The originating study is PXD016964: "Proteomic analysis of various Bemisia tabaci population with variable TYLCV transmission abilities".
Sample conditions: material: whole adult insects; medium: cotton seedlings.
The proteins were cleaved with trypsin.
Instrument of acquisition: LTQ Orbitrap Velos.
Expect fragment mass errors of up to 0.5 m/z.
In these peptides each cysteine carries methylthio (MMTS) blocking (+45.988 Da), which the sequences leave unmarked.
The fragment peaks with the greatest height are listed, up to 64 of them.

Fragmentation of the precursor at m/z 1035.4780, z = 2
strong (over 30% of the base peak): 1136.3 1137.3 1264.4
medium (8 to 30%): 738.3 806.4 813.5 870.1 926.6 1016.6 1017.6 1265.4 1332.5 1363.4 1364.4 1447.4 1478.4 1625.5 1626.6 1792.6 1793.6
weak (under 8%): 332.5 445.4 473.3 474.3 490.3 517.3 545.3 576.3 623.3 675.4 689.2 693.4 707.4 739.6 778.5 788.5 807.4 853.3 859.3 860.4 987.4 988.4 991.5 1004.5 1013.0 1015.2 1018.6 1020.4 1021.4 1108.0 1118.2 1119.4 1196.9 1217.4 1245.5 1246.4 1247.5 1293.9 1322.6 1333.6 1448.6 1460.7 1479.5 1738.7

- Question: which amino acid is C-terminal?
  Residue: lysine (K).

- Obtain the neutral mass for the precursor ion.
  From (m/z − 1.00728) × 2 we get 2068.941 Da.

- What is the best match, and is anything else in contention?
  SMIIFDVKPWDDETDMK
Probability: 99%
Close rivals: none

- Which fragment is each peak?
  1136.3 [y9], 1137.3 [y9 isotope], 1264.4 [y10], 1363.4 [y11], 1792.6 [b15], 738.3 [y6], 1793.6 [b15 isotope], 1625.5 [y13], 1364.4 [y11 isotope], 1478.4 [y12], 870.1 [y14 2+], 1265.4 [y10 isotope], 1332.5 [b11], 926.6 [y15 2+], 806.4 [b7], 813.5 [y13 2+], 1626.6 [y13 isotope], 1447.4 [b12], 1246.4 [y10-H2O], 623.3 [y5], 1333.6 [b11 isotope], 707.4 [b6], 1448.6 [b12 isotope], 1479.5 [y12 isotope], 1118.2 [y9-H2O], 689.2 [b6-H2O], 1738.7 [y14], 1217.4 [b10], 853.3 [y7], 807.4 [b7 isotope]

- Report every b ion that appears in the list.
  b6, b7, b10, b11, b12 and b15.